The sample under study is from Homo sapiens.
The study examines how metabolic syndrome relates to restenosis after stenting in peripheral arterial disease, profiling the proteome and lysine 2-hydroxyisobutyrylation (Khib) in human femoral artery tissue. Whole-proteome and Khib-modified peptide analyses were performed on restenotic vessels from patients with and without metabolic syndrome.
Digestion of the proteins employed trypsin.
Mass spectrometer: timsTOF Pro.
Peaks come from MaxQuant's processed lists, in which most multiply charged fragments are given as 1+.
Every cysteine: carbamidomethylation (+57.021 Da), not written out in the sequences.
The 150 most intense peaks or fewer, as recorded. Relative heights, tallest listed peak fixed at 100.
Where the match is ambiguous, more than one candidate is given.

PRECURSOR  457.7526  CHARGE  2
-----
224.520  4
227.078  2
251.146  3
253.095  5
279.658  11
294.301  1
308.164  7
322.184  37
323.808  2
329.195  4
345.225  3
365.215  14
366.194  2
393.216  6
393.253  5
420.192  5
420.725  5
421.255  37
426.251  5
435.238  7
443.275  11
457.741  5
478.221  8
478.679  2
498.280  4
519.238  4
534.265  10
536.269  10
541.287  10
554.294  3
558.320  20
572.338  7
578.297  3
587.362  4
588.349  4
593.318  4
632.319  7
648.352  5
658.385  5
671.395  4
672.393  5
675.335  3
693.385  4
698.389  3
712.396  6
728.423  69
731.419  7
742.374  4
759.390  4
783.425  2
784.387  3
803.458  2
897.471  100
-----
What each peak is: 322.184 = y2 +FR, 421.255 = y3 +V, 558.320 = y4 +H, 279.658 = y4^2, 671.395 = y5 +L, 728.423 = y6 +G, 593.318 = b5, 541.287 = y4-NH3, 329.195 = a3
Ranked matches:
1. WGLHVFR: very strong
PTMs: none
Elemental formula: C45H63N13O8
Bond coverage: 5 of 6
Protein match: 3',5'-cyclic-AMP phosphodiesterase 4D (PDE4D, Q08499)
Location: 404-410
Organism: Homo sapiens
Precursor neutral mass: 913.491 Da
Stretches of unproven order: F6-R7